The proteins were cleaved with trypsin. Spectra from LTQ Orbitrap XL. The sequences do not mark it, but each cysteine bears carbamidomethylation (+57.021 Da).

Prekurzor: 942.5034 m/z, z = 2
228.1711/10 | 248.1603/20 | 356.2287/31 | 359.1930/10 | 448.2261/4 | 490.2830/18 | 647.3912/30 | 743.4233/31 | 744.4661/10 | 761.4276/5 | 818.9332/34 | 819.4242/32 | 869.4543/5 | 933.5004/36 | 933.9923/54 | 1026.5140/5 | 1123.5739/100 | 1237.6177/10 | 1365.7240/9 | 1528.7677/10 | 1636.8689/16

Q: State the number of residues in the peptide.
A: Number of residues: 16.

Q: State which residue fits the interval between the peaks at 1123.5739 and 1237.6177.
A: The distance between the peaks is 114.0438, which fits the residue mass of asparagine (N), 114.0429.

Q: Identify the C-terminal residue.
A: It is lysine (K).

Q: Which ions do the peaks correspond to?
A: 248.1603 is y2 +TK, 490.2830 is y4 +IE, 1026.5140 is y9, 1123.5739 is y10 +P, 1237.6177 is y11 +N, 1365.7240 is y12 +K, 1528.7677 is y13 +Y, 228.1711 is b2 +VK, 356.2287 is b3 +Q, 647.3912 is b5 +YK, 761.4276 is b6 +N, 1636.8689 is b14, 818.9332 is b14^2, 869.4543 is b15^2 +T, 359.1930 is y3-H2O, 743.4233 is b6-H2O, 933.5004 is precursor-H2O^2, 933.9923 is precursor-NH3^2

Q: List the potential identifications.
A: {"VKQYKNPHNGEVIETK": "near certain, 99%"}

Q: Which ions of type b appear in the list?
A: b2, b3, b5, b6, b14 and b15.

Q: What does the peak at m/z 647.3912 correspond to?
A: The ion b5 gives the peak at m/z 647.3912; it corresponds to the first 5 residues (VKQYK), charge 1+.